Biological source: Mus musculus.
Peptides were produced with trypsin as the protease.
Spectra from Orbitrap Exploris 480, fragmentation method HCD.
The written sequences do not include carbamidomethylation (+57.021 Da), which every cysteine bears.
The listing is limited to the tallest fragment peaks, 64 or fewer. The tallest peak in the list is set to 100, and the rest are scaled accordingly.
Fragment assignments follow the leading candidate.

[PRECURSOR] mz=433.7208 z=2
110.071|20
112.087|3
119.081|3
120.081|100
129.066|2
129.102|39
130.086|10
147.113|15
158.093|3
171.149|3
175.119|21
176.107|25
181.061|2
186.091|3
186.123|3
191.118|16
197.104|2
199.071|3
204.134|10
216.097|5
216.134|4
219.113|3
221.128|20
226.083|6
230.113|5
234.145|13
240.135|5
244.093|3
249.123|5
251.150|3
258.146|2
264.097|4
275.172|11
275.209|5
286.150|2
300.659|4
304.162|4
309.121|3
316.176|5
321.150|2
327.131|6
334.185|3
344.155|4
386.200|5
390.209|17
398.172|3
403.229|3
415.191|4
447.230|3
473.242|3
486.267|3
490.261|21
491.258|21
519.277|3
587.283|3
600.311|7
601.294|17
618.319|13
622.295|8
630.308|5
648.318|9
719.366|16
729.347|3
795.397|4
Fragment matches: 147.113 y1+ +K | 204.134 y2+ +G | 275.172 y3+ +A | 403.229 y4+ +Q | 490.261 y5+ +S | 618.319 y6+ +Q | 719.366 y7+ +T | 249.123 b2+ +FT | 129.102 y1-H2O+ | 130.086 y1-NH3+ | 186.123 y2-H2O+ | 258.146 y3-NH3+ | 386.200 y4-NH3+ | 600.311 y6-H2O+ | 601.294 y6-NH3+ | 300.659 y6-H2O++ | 221.128 a2+ | 129.066 internal AG | 216.097 internal QS | 230.113 internal TQ | 344.155 internal QSQ | 415.191 internal QSQA | 120.081 immonium F
ID: FTQSQAGK, probability 99%
Modifications: none
Molecular formula: C37H59N11O13
Precursor mass error: -2.7 ppm
Backbone bonds with an ion: 7 of 7
Organism: Mus musculus
Order not fixed by the main ion series: none